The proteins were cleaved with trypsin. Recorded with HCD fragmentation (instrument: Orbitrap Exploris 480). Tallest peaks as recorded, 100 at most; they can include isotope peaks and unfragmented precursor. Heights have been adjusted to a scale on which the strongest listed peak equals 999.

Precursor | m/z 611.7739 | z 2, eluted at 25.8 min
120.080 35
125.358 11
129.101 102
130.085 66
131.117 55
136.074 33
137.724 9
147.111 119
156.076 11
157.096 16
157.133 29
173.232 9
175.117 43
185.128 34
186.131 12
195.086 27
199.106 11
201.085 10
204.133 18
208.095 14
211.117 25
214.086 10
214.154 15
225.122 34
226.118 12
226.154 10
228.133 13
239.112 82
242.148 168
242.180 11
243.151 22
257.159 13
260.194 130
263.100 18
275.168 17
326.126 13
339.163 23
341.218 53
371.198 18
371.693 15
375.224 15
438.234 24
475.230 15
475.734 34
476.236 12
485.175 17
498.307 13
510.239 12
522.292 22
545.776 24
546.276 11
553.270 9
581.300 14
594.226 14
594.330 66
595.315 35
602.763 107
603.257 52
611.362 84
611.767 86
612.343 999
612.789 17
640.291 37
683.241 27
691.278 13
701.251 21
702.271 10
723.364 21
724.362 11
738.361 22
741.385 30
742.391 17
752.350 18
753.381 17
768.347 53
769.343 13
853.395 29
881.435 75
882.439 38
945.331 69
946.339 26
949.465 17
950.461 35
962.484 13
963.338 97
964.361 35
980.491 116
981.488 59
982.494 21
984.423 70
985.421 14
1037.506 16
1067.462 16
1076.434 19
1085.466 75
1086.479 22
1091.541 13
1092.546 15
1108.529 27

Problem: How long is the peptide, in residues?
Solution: Residues: 10.

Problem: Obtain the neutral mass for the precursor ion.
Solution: The expression (m/z − 1.00728) × 2 evaluates to 1221.533 Da.

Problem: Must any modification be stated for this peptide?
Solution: No modifications to list.

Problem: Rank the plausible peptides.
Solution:
1. HTMDSEFDIK (confidence 0.99)

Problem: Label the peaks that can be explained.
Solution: imm(F) = 120.080, y1-H2O = 129.101, y1-NH3 = 130.085, y1 = 147.111, a2 = 211.117, b2 = 239.112, y2 = 260.194, y3 = 375.224, b4 = 485.175, y4 = 522.292, precursor-H2O²⁺ = 602.763, precursor-NH3²⁺ = 603.257, precursor²⁺ = 611.767, b6-H2O = 683.241, b6 = 701.251, y6 = 738.361, y7 = 853.395, b8-H2O = 945.331, b8-H2O iso1 = 946.339, b8 = 963.338, y8 = 984.423, y8 iso1 = 985.421, y9-H2O = 1067.462, b9 = 1076.434, y9 = 1085.466

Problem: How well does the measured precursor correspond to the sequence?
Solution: The mass error is -0.3 ppm, as the calculated m/z is 611.7741.

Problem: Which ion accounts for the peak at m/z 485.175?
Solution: m/z 485.175 represents b4, namely the first 4 residues (HTMD), charge 1+.